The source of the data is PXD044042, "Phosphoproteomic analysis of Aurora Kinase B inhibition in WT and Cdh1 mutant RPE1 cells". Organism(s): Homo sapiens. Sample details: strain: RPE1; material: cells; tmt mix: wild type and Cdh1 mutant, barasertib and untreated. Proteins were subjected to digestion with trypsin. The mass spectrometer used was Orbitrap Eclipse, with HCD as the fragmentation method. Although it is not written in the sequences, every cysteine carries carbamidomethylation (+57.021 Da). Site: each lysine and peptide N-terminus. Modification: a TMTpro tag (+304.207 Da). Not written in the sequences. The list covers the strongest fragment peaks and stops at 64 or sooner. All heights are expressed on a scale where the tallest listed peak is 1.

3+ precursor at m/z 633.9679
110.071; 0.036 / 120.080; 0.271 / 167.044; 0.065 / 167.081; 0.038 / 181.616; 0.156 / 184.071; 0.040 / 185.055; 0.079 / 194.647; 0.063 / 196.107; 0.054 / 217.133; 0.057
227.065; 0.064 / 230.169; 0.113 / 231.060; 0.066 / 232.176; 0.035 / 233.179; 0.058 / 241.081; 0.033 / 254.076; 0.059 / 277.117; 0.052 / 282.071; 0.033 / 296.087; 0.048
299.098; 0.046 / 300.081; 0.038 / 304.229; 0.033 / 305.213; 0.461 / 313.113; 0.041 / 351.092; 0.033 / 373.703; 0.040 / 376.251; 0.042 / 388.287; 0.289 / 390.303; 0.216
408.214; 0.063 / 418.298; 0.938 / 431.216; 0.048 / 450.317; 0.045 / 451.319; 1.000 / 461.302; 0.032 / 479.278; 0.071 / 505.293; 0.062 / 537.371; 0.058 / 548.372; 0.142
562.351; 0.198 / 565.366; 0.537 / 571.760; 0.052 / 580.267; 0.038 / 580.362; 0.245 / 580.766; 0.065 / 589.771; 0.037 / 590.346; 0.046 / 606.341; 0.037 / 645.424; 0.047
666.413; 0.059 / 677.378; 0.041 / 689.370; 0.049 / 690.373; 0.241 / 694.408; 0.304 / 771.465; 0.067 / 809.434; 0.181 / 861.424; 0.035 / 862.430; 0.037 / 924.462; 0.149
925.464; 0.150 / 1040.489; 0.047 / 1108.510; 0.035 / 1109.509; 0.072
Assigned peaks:
y1 +K	451.319
y2 +E	580.362
b1 +L	418.298
b2 +F	565.366
b3 +E	694.408
b4 +D	809.434
b5 +D	924.462
y2-H2O	562.351
y3-NH3	677.378
b7-H3PO4	1108.510
a1	390.303
a2	537.371
a3	666.413
int. DD	231.060
int. FE	277.117
F immonium	120.080
tag ion	305.213
b5 iso1	925.464
Interpretation: LFEDDDS[Phospho]NEK (0.99)
Modifications: phosphorylation on S7 | Molecular formula: C66[13C]14H125N14[15N]4O32P | Error: +1.2 ppm | Explained intensity: 63% | Bond coverage: 7 of 9 | Source protein: 17S U2 SnRNP complex component HTATSF1 (HTATSF1, O43719) | Species: Homo sapiens | Neutral mass: 1898.882 Da | Stretches of unproven order: D6-N8